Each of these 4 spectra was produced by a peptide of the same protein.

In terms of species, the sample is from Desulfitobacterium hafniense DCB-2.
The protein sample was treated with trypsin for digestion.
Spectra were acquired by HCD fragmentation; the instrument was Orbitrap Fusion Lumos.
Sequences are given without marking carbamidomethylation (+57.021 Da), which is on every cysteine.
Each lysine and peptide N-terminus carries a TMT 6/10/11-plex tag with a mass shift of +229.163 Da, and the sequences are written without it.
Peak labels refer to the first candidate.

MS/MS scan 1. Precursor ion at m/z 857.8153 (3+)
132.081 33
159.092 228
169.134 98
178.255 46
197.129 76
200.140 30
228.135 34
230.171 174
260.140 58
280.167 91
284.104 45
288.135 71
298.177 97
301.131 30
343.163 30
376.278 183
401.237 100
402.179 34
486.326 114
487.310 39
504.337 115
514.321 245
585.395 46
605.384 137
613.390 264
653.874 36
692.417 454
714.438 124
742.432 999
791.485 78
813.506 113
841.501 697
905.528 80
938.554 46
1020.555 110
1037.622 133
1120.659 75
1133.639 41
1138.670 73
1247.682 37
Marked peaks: 376.278 -> y1; 504.337 -> y2; 605.384 -> y3; 692.417 -> y4; 791.485 -> y5; 905.528 -> y6; 1020.555 -> y7; 1133.639 -> y8; 1247.682 -> y9; 401.237 -> b2; 514.321 -> b3; 613.390 -> b4; 742.432 -> b5; 841.501 -> b6; 938.554 -> b7; 1037.622 -> b8; 1138.670 -> b9; 487.310 -> y2-NH3; 1120.659 -> b9-H2O; 486.326 -> a3; 585.395 -> a4; 714.438 -> a5; 813.506 -> a6; 169.134 -> internal-VP-CO; 197.129 -> internal-VP; 200.140 -> internal-NL-CO; 228.135 -> internal-NL; 260.140 -> internal-TW-CO; 280.167 -> internal-PVT-H2O; 288.135 -> internal-TW; 298.177 -> internal-PVT; 301.131 -> internal-WN; 343.163 -> internal-NLD; 402.179 -> internal-TWN; 159.092 -> immonium W; 230.171 -> intact tag
Top hit: GNLVEVPVTWNLDNVSTQK
Match confidence: firm

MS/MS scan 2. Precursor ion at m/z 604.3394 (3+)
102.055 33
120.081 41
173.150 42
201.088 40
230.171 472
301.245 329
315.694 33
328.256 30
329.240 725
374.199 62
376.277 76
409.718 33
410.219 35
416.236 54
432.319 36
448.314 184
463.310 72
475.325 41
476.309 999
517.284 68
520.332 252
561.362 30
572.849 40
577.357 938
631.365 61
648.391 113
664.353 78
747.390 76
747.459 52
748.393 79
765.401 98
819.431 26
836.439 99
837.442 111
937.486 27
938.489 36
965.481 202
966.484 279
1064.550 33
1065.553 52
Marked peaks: 376.277 -> y1; 463.310 -> y2; 520.332 -> y3; 648.391 -> y4; 747.459 -> y5; 416.236 -> b2; 517.284 -> b3; 664.353 -> b4; 765.401 -> b5; 836.439 -> b6; 965.481 -> b7; 1064.550 -> b8; 631.365 -> y4-NH3; 315.694 -> y4-H2O²⁺; 747.390 -> b5-H2O; 937.486 -> a7; 102.055 -> immonium E; 120.081 -> immonium F; 230.171 -> intact tag
Top hit: ADTFTAEVVQGSK
Match confidence: firm

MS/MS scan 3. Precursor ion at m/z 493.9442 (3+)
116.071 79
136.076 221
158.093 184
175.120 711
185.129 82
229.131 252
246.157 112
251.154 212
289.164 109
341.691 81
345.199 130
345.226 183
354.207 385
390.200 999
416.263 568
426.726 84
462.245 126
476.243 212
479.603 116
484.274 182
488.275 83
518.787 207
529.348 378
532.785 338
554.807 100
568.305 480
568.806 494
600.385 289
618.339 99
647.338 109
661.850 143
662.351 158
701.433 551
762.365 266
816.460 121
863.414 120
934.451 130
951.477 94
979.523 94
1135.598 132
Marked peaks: 175.120 -> y1; 246.157 -> y2; 345.226 -> y3; 416.263 -> y4; 529.348 -> y5; 600.385 -> y6; 701.433 -> y7; 816.460 -> y8; 979.523 -> y9; 345.199 -> b1; 251.154 -> b2²⁺; 390.200 -> b4²⁺; 951.477 -> b6; 476.243 -> b6²⁺; 532.785 -> b7²⁺; 1135.598 -> b8; 568.305 -> b8²⁺; 158.093 -> y1-NH3; 229.131 -> y2-NH3; 484.274 -> b2-NH3; 647.338 -> b3-NH3; 762.365 -> b4-NH3; 863.414 -> b5-NH3; 934.451 -> b6-NH3; 185.129 -> internal-AL; 136.076 -> immonium Y; 568.806 -> b8²⁺ iso1
Top hit: DRYDTALAVAR
Match confidence: firm

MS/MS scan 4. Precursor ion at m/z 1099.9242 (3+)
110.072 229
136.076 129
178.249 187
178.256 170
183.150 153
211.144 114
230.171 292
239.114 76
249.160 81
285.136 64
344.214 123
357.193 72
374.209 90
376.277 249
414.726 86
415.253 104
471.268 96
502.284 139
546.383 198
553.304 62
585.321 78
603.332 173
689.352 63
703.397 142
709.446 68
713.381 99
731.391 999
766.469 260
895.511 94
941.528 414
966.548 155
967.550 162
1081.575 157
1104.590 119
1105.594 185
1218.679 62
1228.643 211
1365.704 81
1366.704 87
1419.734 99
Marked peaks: 376.277 -> y1; 546.383 -> y3; 709.446 -> y4; 766.469 -> y5; 895.511 -> y6; 966.548 -> y7; 1081.575 -> y8; 1228.643 -> y9; 1365.704 -> y10; 344.214 -> b1; 415.253 -> b2; 502.284 -> b3; 603.332 -> b4; 731.391 -> b5; 941.528 -> b7; 1104.590 -> b8; 1419.734 -> b11; 585.321 -> b4-H2O; 713.381 -> b5-H2O; 703.397 -> a5; 183.150 -> internal-PI-CO; 211.144 -> internal-PI; 239.114 -> internal-TH; 285.136 -> internal-HF; 374.209 -> internal-PIY; 689.352 -> internal-PIYLSD; 110.072 -> immonium H; 136.076 -> immonium Y; 230.171 -> intact tag; 967.550 -> y7 iso1; 1366.704 -> y10 iso1
Top hit: NASTQPIYLSDVLSLTHFDAEGYGIK
Match confidence: firm

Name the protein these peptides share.
Ig domain protein (Dhaf_4481, B8FWI4).

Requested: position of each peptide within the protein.
DRYDTALAVAR (138-148), GNLVEVPVTWNLDNVSTQK (355-373), ADTFTAEVVQGSK (403-415), NASTQPIYLSDVLSLTHFDAEGYGIK (496-521).

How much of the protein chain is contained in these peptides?
11% (69 of 637 residues).